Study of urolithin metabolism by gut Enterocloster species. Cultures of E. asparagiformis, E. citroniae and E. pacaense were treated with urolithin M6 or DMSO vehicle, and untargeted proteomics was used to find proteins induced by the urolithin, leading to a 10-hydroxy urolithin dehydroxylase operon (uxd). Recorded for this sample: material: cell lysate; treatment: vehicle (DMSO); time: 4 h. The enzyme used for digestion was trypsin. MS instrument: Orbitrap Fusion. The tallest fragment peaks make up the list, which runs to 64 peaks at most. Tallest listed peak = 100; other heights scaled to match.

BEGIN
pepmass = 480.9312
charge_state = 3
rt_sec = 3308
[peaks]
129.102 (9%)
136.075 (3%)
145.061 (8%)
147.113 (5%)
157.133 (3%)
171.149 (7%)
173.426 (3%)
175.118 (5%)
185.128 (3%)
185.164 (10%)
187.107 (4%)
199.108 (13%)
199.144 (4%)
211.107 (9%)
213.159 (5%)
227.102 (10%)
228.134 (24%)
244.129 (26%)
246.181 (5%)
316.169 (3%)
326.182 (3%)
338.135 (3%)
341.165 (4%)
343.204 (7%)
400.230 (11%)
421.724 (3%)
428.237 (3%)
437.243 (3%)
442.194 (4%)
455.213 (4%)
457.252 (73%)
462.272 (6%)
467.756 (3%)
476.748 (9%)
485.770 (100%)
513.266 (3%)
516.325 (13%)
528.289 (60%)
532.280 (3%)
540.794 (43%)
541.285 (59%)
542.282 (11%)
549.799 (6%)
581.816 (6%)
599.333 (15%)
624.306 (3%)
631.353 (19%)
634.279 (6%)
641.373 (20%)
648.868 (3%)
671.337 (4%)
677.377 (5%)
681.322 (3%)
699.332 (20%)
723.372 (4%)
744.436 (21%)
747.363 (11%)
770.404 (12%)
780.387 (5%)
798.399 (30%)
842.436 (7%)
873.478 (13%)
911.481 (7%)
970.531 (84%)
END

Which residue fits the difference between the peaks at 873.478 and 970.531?
Peak-to-peak difference 97.053; matches proline (P), residue mass 97.053.

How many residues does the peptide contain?
13 amino acid residues.

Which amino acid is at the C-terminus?
Lysine (K)

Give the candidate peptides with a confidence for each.
SGVVQPEIDNVRK (very strong, 99%)

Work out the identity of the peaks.
y1-H2O: 129.10
b2: 145.06
y1: 147.11
internal-VV-CO: 171.15
internal-PE-CO: 199.11
internal-VV: 199.14
internal-PE: 227.10
internal-VQ: 228.13
b3: 244.13
y7-H2O(2+): 428.24
y7(2+): 437.24
internal-PEID: 455.21
y8(2+): 485.77
y4: 516.33
y9-H2O(2+): 540.79
y9-NH3(2+): 541.29
y9(2+): 549.80
y10(2+): 599.33
y5: 631.35
y11(2+): 648.87
y12(2+): 677.38
y6: 744.44
y7: 873.48
y8: 970.53